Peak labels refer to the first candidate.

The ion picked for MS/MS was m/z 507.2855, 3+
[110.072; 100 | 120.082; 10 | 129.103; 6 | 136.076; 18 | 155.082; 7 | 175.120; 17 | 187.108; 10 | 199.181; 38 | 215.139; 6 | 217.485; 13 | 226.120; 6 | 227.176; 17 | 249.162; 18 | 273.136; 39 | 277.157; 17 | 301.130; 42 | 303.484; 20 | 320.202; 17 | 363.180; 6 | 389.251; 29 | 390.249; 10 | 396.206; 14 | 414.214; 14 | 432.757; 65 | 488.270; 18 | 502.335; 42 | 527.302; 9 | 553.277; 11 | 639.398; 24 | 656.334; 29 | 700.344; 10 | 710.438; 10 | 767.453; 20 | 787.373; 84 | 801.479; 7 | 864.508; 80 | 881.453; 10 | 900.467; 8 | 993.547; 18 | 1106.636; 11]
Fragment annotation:
  110.072 imm(H)
  136.076 imm(Y)
  155.082 int. PG
  175.120 y1
  199.181 int. LL-CO
  215.139 int. IT
  226.120 int. PGA
  227.176 int. LL
  249.162 int. YL-CO
  273.136 a2
  277.157 int. YL
  301.130 b2
  320.202 y5^2
  363.180 int. PGAH
  389.251 y3
  396.206 b3-H2O
  414.214 b3
  432.757 y8^2
  488.270 y9-H2O^2
  502.335 y4
  527.302 b4
  639.398 y5
  656.334 b5
  710.438 y6
  767.453 y7
  864.508 y8
  881.453 b8
  993.547 y9
  1106.636 y10
Assignment: HYLLEPGAHITLR
Conf.: 99%
Elemental formula: C70H110N20O18
Error: +2.6 ppm
Matched intensity: 80%
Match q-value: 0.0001
Precursor neutral mass: 1518.835 Da
Order not fixed by the main ion series: H1-Y2, T11-L12

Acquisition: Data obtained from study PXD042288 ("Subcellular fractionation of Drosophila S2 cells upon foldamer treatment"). The biological material was derived from Drosophila melanogaster. Experimental condition: material: cultured cells; medium: Schneider's Drosophila medium; time: 48 h. The digest was prepared with trypsin. Recorded with HCD fragmentation (instrument: Q Exactive HF).